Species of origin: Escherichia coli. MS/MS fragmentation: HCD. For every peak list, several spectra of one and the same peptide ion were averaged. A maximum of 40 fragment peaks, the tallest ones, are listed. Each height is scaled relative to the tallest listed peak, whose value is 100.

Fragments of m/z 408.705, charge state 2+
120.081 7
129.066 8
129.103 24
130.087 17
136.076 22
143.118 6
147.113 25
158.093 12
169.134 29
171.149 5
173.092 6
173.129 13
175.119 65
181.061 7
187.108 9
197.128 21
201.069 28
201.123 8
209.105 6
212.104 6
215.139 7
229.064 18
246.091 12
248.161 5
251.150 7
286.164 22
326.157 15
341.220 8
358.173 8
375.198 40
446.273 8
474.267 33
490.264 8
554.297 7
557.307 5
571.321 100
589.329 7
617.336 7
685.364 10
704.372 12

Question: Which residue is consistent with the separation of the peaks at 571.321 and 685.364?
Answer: Spacing 114.043 -> asparagine (N), residue mass 114.043.

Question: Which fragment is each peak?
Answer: 175.119 y1, 375.198 y3, 474.267 y4, 571.321 y5, 286.164 y5(2+), 685.364 y6, 246.091 b2, 158.093 y1-NH3, 358.173 y3-NH3, 554.297 y5-NH3, 229.064 b2-NH3, 169.134 internal PV-CO, 197.128 internal PV, 212.104 internal NP

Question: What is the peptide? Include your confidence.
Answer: {"MNPVAER": "99%"}

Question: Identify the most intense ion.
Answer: The ion at m/z 571.321 is y5, corresponding to the last 5 residues (PVAER), charge 1+.

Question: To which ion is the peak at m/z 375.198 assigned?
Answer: For m/z 375.198, the assignment is y3: the last 3 residues (AER), charge 1+.

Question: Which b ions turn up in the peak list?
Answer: b2.